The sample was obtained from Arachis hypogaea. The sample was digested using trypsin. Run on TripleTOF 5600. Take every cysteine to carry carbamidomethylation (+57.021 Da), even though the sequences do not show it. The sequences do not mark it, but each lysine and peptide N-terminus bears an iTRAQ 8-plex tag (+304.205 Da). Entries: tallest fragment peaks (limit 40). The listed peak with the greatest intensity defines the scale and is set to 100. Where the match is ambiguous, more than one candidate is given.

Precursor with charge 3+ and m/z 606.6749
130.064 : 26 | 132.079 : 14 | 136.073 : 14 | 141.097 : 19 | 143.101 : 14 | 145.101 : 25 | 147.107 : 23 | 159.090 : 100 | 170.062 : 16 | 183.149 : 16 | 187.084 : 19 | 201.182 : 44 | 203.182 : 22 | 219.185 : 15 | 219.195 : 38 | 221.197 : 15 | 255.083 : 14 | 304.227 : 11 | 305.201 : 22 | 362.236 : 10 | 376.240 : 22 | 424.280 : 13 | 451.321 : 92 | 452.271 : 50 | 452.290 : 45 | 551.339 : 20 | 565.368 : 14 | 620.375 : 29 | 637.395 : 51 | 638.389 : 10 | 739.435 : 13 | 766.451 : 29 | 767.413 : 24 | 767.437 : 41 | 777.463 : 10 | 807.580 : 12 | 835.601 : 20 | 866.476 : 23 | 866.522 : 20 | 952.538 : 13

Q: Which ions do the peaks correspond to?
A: {"451.321": "y1", "637.395": "y2", "766.451": "y3", "952.538": "y4", "452.290": "b1", "551.339": "b2", "638.389": "b3", "767.413": "b4", "866.476": "b5", "620.375": "b3-H2O", "424.280": "a1", "739.435": "a4", "159.090": "W immonium"}

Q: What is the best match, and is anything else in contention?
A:
1. FVSEVWEWK - 99%